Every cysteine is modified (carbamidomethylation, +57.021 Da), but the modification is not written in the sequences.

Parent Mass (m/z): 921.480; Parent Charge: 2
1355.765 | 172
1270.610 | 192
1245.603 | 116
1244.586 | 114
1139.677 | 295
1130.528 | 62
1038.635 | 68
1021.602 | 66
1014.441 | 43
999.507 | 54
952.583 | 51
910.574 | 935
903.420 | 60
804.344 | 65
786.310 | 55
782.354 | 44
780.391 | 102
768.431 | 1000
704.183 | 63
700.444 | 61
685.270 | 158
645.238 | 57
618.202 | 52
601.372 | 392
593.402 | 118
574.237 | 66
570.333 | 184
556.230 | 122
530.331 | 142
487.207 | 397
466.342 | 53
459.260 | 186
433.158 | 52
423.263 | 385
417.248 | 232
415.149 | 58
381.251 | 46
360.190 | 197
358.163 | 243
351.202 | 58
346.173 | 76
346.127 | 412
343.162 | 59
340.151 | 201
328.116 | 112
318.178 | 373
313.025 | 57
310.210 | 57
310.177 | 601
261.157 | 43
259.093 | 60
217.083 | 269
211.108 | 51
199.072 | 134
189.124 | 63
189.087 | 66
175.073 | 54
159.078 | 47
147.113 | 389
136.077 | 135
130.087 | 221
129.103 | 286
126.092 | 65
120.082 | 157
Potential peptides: {"[+42.0106]-VSEESETQPLVALVGNK": "firm"}
Molecular formula: C79H132N20O30 | Monoisotopic mass: 1840.9418 Da | Explained intensity: 58% | Bonds covered: 13 of 16 | From protein: Ras-related protein Rab-28 (RAB28, P51157) | Residues: 114-130 | Protein's organism: Homo sapiens
Ion assignments:
ion	m/z
y1-H2O	129.103
y1-NH3	130.087
y1	147.113
internal-SE-CO	189.087
internal-SE-H2O	199.072
b2-H2O	211.108
internal-SE	217.083
internal-EE	259.093
y2	261.157
y3	318.178
internal-SEE-H2O	328.116
b3-H2O	340.151
internal-SEE	346.127
b3	358.163
internal-PLVA	381.251
y4	417.248
internal-SEES	433.158
b4	487.207
y5	530.331
b5-H2O	556.230
b5	574.237
internal-PLVALV	593.402
y6	601.372
b6-H2O	685.270
y7	700.444
b7-H2O	786.310
y9	910.574
y10-NH3	1021.602
y10	1038.635
y11	1139.677
y13	1355.765

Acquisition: Derived from Homo sapiens. enzyme=trypsin. Fragmentation | HCD.